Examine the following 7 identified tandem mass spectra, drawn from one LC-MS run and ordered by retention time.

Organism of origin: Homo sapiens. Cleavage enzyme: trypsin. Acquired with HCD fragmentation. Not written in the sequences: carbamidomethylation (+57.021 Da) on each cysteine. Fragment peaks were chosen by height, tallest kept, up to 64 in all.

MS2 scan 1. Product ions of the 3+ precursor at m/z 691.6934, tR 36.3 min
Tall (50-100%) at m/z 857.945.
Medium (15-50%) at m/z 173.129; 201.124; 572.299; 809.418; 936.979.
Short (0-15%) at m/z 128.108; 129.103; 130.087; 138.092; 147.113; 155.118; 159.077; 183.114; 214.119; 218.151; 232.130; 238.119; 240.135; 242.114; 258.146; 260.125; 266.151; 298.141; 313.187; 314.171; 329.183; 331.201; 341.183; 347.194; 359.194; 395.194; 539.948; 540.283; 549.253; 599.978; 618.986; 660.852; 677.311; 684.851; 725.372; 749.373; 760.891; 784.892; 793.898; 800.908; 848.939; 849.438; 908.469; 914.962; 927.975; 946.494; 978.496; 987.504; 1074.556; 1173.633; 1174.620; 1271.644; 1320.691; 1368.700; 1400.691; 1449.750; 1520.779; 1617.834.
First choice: VTGTPPAEFVQRLQSDEAK [0.99]
Peaks accounted for: 857.945 is y15++; 809.418 is y14++; 936.979 is y17++; 201.124 is b2+; 173.129 is a2+; 849.438 is y15-NH3++; 987.504 is y18++; 218.151 is y2+; 240.135 is b3-H2O+; 359.194 is b4+; 848.939 is y15-H2O++; 347.194 is y3+; 927.975 is y17-H2O++; 129.103 is y1-H2O+; 159.077 is internal TG; 341.183 is b4-H2O+; 1617.834 is y14+; 760.891 is y13++; 549.253 is y5+; 260.125 is internal TGT; 183.114 is b2-H2O+; 908.469 is y16++; 147.113 is y1+; 329.183 is y3-H2O+; 242.114 is internal TGT-H2O; 395.194 is internal PPAE; 331.201 is a4+; 1320.691 is y11+; 725.372 is y12++; 1074.556 is y9+; 978.496 is y18-H2O++; 660.852 is y11++; 130.087 is y1-NH3+; 1520.779 is y13+; 1173.633 is y10+; 258.146 is b3+; 800.908 is y14-NH3++; 298.141 is internal PAE; 266.151 is internal PPA; 946.494 is y8+; 677.311 is y6+; 1449.750 is y12+

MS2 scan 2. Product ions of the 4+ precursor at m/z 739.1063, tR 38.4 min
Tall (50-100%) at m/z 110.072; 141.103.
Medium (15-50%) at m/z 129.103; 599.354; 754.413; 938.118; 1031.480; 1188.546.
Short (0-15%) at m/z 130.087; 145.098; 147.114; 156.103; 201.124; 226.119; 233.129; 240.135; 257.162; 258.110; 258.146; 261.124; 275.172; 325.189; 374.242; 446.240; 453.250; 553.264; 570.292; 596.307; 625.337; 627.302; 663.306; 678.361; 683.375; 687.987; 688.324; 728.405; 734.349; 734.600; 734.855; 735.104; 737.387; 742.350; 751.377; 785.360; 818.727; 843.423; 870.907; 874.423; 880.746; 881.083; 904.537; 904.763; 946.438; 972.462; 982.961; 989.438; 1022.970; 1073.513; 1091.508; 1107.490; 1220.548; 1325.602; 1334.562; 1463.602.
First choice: [Acetyl]-VTAGEALAHPYFESLHDTEDEPQVQK [0.99]
Peaks accounted for: 110.072 is imm(H); 1031.480 is y17++; 129.103 is y1-H2O+; 599.354 is y5+; 938.118 is y25+++; 1188.546 is y10+; 258.146 is y2-NH3+; 881.083 is y23+++ iso1; 1073.513 is y9+; 226.119 is internal PQ; 275.172 is y2+; 663.306 is y11++; 734.855 is prec-NH3++++; 147.114 is y1+; 374.242 is y3+; 257.162 is y2-H2O+; 201.124 is internal SL; 728.405 is y6+; 688.324 is y17+++ iso1; 735.104 is prec-NH3++++ iso1; 843.423 is y7+; 874.423 is b16-H2O++; 880.746 is y23+++; 737.387 is b8-H2O+; 258.110 is internal AGE; 818.727 is y21+++; 972.462 is y8+; 734.600 is prec-H2O++++; 1022.970 is y17-NH3++; 233.129 is internal PY-CO; 261.124 is internal PY; 453.250 is internal PQVQ; 982.961 is y16++; 553.264 is b6-H2O+; 1325.602 is y11+; 325.189 is internal PQV; 687.987 is y17+++; 130.087 is y1-NH3+

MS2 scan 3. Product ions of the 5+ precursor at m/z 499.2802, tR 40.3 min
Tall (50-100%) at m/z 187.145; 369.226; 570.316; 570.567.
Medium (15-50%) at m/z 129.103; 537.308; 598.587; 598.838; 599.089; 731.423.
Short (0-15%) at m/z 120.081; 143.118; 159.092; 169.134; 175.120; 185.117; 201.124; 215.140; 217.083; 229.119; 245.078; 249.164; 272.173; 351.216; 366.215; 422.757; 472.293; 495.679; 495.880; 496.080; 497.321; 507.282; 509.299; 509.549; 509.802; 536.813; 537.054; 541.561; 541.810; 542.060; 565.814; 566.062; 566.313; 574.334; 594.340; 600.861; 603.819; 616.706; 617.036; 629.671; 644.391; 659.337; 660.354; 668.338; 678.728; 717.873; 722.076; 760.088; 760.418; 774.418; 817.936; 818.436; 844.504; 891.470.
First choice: TLDEWKRVTYKEVLSFKPPR [0.99]
Peaks accounted for: 187.145 is a2+; 369.226 is y3+; 731.423 is y6+; 678.728 is y16+++; 497.321 is y4+; 175.120 is y1+; 760.418 is y18+++ iso1; 120.081 is imm(F); 536.813 is y9++; 215.140 is b2+; 272.173 is y2+; 644.391 is y5+; 366.215 is y6++; 185.117 is y3++; 617.036 is y15+++ iso1; 844.504 is y7+; 159.092 is imm(W); 495.880 is prec-NH3^5; 760.088 is y18+++; 616.706 is y15+++; 496.080 is prec-NH3^5 iso1; 600.861 is y10++; 249.164 is y4++; 422.757 is y7++; 472.293 is y8++; 351.216 is y3-H2O+; 495.679 is prec-H2O^5

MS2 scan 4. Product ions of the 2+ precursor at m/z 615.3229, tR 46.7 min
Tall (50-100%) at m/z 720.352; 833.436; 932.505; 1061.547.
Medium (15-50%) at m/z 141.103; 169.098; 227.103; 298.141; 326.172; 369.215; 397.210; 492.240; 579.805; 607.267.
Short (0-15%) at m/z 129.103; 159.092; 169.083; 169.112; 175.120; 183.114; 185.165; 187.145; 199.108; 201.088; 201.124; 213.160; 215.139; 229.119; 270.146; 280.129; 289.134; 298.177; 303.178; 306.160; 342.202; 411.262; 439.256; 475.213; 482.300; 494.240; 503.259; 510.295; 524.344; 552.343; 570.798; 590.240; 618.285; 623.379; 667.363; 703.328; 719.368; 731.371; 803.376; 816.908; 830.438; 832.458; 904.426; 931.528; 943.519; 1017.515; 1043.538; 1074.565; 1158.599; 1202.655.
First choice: APEVILN[Deamidated]WMR [0.99]
Peaks accounted for: 833.436 is y6+; 720.352 is y5+; 932.505 is y7+; 1061.547 is y8+; 298.141 is b3+; 227.103 is internal PE; 492.240 is y3+; 607.267 is y4+; 579.805 is y9++; 326.172 is internal PEV; 169.098 is b2+; 141.103 is a2+; 397.210 is b4+; 369.215 is a4+; 199.108 is internal PE-CO; 175.120 is y1+; 510.295 is b5+; 229.119 is internal EV; 439.256 is internal PEVI; 1043.538 is y8-H2O+; 280.129 is b3-H2O+; 482.300 is a5+; 201.124 is internal EV-CO; 159.092 is imm(W); 570.798 is y9-H2O++; 1158.599 is y9+; 306.160 is y2+; 270.146 is a3+; 342.202 is internal EVI; 475.213 is y3-NH3+; 289.134 is y2-NH3+; 185.165 is internal VI-CO; 703.328 is y5-NH3+; 552.343 is internal PEVIL; 590.240 is y4-NH3+; 213.160 is internal VI; 623.379 is b6+

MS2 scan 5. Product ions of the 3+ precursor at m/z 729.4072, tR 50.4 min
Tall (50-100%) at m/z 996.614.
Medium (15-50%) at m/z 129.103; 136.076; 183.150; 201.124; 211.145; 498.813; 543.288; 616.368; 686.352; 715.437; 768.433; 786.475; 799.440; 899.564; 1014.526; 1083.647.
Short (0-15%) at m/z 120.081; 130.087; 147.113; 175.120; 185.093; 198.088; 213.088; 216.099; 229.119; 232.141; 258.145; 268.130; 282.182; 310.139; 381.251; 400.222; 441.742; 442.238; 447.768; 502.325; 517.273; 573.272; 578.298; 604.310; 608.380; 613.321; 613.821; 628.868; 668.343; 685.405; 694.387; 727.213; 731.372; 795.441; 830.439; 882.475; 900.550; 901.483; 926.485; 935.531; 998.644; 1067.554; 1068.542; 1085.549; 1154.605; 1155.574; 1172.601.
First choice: [Acetyl]-KDFASILTNASPLAVNLLEK [0.90]
Peaks accounted for: 996.614 is y9+; 786.475 is y7+; 498.813 is y9++; 129.103 is y1-H2O+; 183.150 is internal PL-CO; 899.564 is y8+; 799.440 is b7-H2O+; 201.124 is internal SI; 686.352 is b6-H2O+; 211.145 is internal PL; 715.437 is y6+; 1083.647 is y10+; 543.288 is b10-H2O++; 1014.526 is b9-H2O+; 616.368 is y5+; 268.130 is b2-H2O+; 1172.601 is b11-H2O+; 120.081 is imm(F); 608.380 is internal PLAVNL; 147.113 is y1+; 185.093 is internal SP; 216.099 is internal TN; 282.182 is internal PLA; 400.222 is b7-H2O++; 573.272 is b5-H2O+; 130.087 is y1-NH3+; 502.325 is y4+; 198.088 is internal TN-H2O; 381.251 is internal PLAV; 258.145 is a2+

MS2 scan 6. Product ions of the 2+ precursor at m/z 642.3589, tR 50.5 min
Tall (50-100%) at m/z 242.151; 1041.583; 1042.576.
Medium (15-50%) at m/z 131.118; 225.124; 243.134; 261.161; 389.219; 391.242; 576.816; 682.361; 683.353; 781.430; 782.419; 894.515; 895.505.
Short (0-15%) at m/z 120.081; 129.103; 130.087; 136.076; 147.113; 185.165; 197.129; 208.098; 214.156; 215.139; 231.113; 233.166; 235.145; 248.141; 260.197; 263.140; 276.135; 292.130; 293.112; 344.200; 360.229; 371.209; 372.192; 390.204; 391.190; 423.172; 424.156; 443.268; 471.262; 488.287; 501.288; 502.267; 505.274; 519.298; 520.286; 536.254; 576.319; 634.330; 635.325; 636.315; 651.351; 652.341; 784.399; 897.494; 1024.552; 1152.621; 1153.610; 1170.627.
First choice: IQFLVYQ[Deamidated]MLK [0.99]
Peaks accounted for: 1042.576 is y8+; 242.151 is b2+; 782.419 is y6+; 683.353 is y5+; 895.505 is y7+; 389.219 is b3+; 225.124 is b2-NH3+; 391.242 is y3+; 261.161 is internal FL; 120.081 is imm(F); 1153.610 is y9-NH3+; 233.166 is internal FL-CO; 360.229 is internal FLV; 129.103 is y1-H2O+; 260.197 is y2+; 147.113 is y1+; 1170.627 is y9+; 520.286 is y4+; 372.192 is b3-NH3+; 136.076 is imm(Y); 214.156 is a2+; 248.141 is internal QF-CO; 130.087 is y1-NH3+; 276.135 is internal QF; 424.156 is internal YQ[Deamidated]M; 263.140 is internal VY; 371.209 is b3-H2O+; 505.274 is internal LVYQ[Deamidated]; 235.145 is internal VY-CO

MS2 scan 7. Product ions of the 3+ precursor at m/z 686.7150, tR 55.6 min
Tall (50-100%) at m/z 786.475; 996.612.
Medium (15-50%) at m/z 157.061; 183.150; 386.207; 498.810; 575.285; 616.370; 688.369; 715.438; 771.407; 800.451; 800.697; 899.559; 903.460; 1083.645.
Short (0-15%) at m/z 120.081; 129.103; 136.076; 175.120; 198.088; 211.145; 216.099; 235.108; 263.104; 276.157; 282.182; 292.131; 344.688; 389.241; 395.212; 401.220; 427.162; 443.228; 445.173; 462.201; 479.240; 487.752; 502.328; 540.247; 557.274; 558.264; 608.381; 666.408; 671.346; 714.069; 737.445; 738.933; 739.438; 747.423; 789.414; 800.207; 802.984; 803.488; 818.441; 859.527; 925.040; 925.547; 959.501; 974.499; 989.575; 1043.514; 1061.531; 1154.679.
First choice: [Acetyl]-DFASILTNASPLAVNLLEK [0.90]
Peaks accounted for: 996.612 is y9+; 786.475 is y7+; 498.810 is y9++; 715.438 is y6+; 1083.645 is y10+; 899.559 is y8+; 616.370 is y5+; 282.182 is internal PLA; 608.381 is internal PLAVNL; 129.103 is y1-H2O+; 120.081 is imm(F); 445.173 is b4-H2O+; 389.241 is y3+; 276.157 is y2+; 671.346 is b6-H2O+; 502.328 is y4+; 558.264 is b5-H2O+; 1154.679 is y11+